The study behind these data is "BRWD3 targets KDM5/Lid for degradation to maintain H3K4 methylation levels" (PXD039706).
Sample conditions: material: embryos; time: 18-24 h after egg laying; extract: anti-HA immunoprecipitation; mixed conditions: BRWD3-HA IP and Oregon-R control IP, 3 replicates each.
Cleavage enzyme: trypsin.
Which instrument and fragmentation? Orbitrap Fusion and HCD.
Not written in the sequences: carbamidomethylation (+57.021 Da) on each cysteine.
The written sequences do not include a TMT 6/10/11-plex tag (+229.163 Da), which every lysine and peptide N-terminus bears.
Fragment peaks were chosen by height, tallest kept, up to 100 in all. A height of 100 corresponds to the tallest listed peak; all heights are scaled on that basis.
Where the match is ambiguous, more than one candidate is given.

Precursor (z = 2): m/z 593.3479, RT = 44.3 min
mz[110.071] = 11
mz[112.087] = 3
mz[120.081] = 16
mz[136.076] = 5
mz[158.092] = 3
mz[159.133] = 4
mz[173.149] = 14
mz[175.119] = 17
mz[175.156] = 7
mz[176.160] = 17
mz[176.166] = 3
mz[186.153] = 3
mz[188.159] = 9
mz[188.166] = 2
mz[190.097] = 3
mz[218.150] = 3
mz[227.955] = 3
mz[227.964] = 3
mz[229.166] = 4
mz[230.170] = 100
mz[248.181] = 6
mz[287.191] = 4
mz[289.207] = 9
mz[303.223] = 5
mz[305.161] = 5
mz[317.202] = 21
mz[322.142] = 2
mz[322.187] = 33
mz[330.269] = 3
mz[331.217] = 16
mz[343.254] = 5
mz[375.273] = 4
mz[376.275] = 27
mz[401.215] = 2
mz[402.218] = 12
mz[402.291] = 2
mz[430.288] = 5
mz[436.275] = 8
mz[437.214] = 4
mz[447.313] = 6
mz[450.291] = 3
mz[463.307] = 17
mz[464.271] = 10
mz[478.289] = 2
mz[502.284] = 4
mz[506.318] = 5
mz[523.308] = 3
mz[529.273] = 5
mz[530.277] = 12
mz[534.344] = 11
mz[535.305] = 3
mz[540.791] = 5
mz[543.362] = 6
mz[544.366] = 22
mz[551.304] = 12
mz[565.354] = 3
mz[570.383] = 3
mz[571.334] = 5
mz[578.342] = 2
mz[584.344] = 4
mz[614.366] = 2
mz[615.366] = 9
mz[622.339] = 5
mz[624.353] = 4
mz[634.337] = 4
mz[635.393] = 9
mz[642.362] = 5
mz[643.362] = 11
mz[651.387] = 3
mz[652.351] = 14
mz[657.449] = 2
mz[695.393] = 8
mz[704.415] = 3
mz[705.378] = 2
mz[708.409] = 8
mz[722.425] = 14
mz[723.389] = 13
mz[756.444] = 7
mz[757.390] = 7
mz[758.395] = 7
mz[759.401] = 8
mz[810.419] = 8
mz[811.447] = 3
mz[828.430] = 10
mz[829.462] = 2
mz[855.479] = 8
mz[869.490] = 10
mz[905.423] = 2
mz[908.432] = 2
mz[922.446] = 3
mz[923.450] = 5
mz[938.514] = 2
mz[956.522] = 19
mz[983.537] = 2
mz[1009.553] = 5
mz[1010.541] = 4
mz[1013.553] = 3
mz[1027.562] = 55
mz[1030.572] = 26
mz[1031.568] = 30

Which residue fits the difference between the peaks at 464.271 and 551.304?
Taking the difference yields 87.033, in agreement with serine (S), residue mass 87.032.

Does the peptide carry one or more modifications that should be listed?
The answer is no.

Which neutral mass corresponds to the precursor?
1184.681 Da. Working: subtract the proton mass 1.00728 from the m/z, then multiply by 2.

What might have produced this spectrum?
SFSTASK, probability 99%

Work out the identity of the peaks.
120.081: imm F
230.170: whole tag
289.207: a1
317.202: b1
376.275: y1
436.275: a2
463.307: y2
464.271: b2
523.308: a3
534.344: y3
551.304: b3
584.344: parent-H2O++
624.353: a4
634.337: b4-H2O
635.393: y4
652.351: b4
695.393: a5
704.415: y5-H2O
705.378: b5-H2O
722.425: y5
723.389: b5
810.419: b6
869.490: y6

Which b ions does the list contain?
b1, b2, b3, b4, b5 and b6.

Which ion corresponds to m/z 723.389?
Identity of m/z 723.389: b5 - the first 5 residues (SFSTA), charge 1+.